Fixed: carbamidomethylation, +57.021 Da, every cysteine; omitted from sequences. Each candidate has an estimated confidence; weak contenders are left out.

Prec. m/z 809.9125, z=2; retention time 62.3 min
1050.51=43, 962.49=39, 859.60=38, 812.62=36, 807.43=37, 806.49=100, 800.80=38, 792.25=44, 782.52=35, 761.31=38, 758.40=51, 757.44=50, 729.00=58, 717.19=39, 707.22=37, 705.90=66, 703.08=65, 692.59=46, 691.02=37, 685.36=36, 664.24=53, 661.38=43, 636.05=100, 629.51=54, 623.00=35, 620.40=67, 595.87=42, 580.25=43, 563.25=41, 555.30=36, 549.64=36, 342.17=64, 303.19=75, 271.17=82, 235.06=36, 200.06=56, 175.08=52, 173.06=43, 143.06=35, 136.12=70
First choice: AQAAIDSGVADGIAFGR (confidence 50%); or AQAALDSGVADGIAFGR (confidence 50%)
Measured neutral mass: 1617.810 Da
Peak labels, assuming the first: {"175.08": "y1", "200.06": "b2", "271.17": "b3", "342.17": "b4", "563.25": "y5", "620.40": "y6", "800.80": "precursor-H2O^2", "806.49": "y8", "807.43": "y8 13C", "962.49": "y10"}

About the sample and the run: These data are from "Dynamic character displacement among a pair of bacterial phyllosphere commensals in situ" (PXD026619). The study covers Rhizobium sp. Leaf68 and Sphingomonas sp. Leaf257. The proteins had been digested by trypsin. Peptides were fragmented with HCD and the spectra were recorded on Orbitrap Fusion. Fragments were measured at unit resolution, so match them within 0.5 m/z.